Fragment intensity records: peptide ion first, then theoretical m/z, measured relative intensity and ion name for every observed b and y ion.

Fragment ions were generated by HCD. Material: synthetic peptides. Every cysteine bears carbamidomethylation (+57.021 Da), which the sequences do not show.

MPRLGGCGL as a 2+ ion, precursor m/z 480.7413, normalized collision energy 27
(132.102 57%) y1
(189.123 26%) y2
(229.101 1%) b2
(349.154 6%) y3
(385.202 6%) b3
(386.683 4%) b7^2
(415.221 32%) y8^2
(498.286 4%) b4
(555.307 8%) b5
(576.281 3%) y6
(612.329 13%) b6
(732.382 11%) y7
(772.359 28%) b7
(829.435 100%) y8

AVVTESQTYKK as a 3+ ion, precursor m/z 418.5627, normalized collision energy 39
(147.113 38%) y1
(171.113 92%) b2
(270.181 3%) b3
(275.208 74%) y2
(377.708 8%) y6^2
(438.271 51%) y3
(442.230 3%) y7^2
(492.753 9%) y8^2
(539.319 55%) y4
(542.288 2%) y9^2
(667.377 13%) y5
(754.409 100%) y6
(883.452 42%) y7
(984.500 46%) y8

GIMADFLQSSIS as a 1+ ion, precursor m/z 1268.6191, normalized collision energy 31
(171.113 12%) b2
(302.153 37%) b3
(373.190 18%) b4
(488.217 36%) b5
(521.257 13%) y5
(635.286 100%) b6
(748.370 45%) b7
(876.428 18%) b8

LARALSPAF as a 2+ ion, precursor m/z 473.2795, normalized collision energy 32
(166.086 87%) y1
(185.128 3%) b2
(237.123 5%) y2
(306.695 4%) b6^2
(334.176 22%) y3
(341.230 15%) b3
(355.221 39%) b7^2
(390.740 4%) b8^2
(412.267 4%) b4
(421.208 4%) y4
(525.351 15%) b5
(612.383 100%) b6
(709.436 2%) b7
(761.430 2%) y7
(780.473 73%) b8
(832.468 2%) y8

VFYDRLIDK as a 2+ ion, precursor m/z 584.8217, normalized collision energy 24
(147.113 49%) y1
(247.144 52%) b2
(262.140 54%) y2
(322.708 2%) y5^2
(375.224 10%) y3
(410.207 3%) b3
(461.753 26%) y7^2
(488.308 2%) y4
(511.769 3%) b8^2
(525.234 14%) b4
(535.287 55%) y8^2
(644.409 25%) y5
(681.336 7%) b5
(759.436 18%) y6
(907.504 68%) b7
(922.499 100%) y7
(1022.531 74%) b8
(1069.568 18%) y8

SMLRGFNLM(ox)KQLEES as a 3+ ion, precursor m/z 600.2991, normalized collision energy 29
(106.050 100%) y1
(219.080 13%) b2
(235.092 11%) y2
(403.703 8%) b7^2
(460.245 9%) b8^2
(597.810 8%) b10^2
(661.839 42%) b11^2
(692.355 25%) b6
(718.381 53%) b12^2
(733.373 23%) y6
(782.902 58%) b13^2
(790.909 38%) y13^2
(806.398 65%) b7
(847.424 27%) b14^2
(880.408 10%) y7
(919.482 29%) b8
(1066.517 32%) b9

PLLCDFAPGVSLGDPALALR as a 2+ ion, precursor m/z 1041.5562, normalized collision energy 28
(175.119 5%) y1
(211.144 15%) b2
(288.203 4%) y2
(324.228 12%) b3
(359.240 6%) y3
(472.324 2%) y4
(484.259 10%) b4
(599.286 22%) b5
(633.364 4%) y13^2
(640.414 58%) y6
(668.883 1%) y14^2
(746.354 13%) b6
(755.441 2%) y7
(812.462 10%) y8
(817.391 43%) b7
(879.946 1%) y17^2
(914.444 2%) b8
(925.547 5%) y9
(936.488 1%) y18^2
(971.466 2%) b9
(1012.579 23%) y10
(1070.534 7%) b10
(1111.647 2%) y11
(1157.566 2%) b11
(1168.668 5%) y12
(1265.721 100%) y13
(1270.650 1%) b12
(1336.758 18%) y14
(1442.698 5%) b14
(1483.827 8%) y15
(1598.854 4%) y16
(1758.884 4%) y17
(1871.968 1%) y18